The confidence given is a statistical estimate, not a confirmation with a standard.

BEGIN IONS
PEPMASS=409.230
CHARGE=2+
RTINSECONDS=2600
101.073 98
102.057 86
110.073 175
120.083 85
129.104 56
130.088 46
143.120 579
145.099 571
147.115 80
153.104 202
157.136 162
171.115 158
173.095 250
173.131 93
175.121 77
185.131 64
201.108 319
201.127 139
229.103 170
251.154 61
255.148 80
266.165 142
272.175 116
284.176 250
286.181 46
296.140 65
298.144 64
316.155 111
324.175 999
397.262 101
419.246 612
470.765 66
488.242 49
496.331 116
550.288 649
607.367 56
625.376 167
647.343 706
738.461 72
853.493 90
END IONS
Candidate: AVPMFPR
Assignment confidence: confident, 98%
Calculated mass: 816.4316 Da
Bonds covered: 5 of 6
Protein match: Methionine--tRNA ligase (metS, A0A1D2KGM5)
Position in protein: 518-524
Protein's organism: Brochothrix thermosphacta
Neutral mass: 816.445 Da
Order taken from the database: A1-V2
Peak assignments: y5 2+ (324.175) | y5 (647.343) | y4 (550.288) | y3 (419.246) | a2 (143.120) | internal-PM-CO (201.108) | b2-H2O (153.104) | internal-PM (229.103) | b2 (171.115) | y2 (272.175) | imm F (120.083) | y2-NH3 (255.148) | y1 (175.121)
Probably mixed in: TALSDIEVIHK (3+), giving y1 (147.115) | b2 (173.095) | y2 (284.176) | b3 (286.181) | y3 (397.262) | b5 (488.242) | y4 (496.331) | y5 (625.376) | y6 (738.461) | y7 (853.493)

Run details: Conditions of this sample: material: bacterial cells; medium: meat simulation medium; time: exponential growth phase. Digestion enzyme: trypsin. Acquired on Q Exactive HF-X with HCD.